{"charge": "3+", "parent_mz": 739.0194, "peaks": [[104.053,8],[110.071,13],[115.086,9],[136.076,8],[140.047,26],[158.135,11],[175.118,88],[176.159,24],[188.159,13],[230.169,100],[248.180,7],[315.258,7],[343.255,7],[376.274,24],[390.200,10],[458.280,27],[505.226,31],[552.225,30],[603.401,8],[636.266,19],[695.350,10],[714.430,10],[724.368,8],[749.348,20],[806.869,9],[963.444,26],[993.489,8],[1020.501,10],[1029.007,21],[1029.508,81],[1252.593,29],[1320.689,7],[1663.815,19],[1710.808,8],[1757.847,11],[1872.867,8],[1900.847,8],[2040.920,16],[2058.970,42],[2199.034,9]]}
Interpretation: (+229.16)-C(+57.02)DMLVDNNK(+229.16)DMMDR
P(correct): 0.99
Molecular formula: C83[13C]8H153N23[15N]2O30S4; Theoretical neutral mass: 2214.0307 Da; Precursor mass error: +2.6 ppm; Bonds covered: 7 of 13; From protein: GST C-terminal domain-containing protein (NEMVEDRAFT_v1g216187, A7SR89); Protein's organism: Nematostella vectensis; Observed mass: 2214.036 Da; Order not fixed by the main ion series: V5-D6, N7-D10, M11-D13
Interpreted peaks: intact tag = 230.169 | y1 = 175.118 | b2 = 505.226 | y4 = 552.225 | y8 = 1252.593 | b6 = 963.444 | b4 = 749.348 | b3 = 636.266 | b10 = 1663.815 | b13 = 2040.920 | b1 = 390.200 | y12 = 1710.808 | immonium M = 104.053

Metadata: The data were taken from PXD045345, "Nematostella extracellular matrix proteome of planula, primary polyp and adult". The biological material was derived from Nematostella vectensis. The sample: material: decellularized mesoglea (extracellular matrix). The enzyme used for digestion was trypsin. The instrument in this experiment was Q Exactive.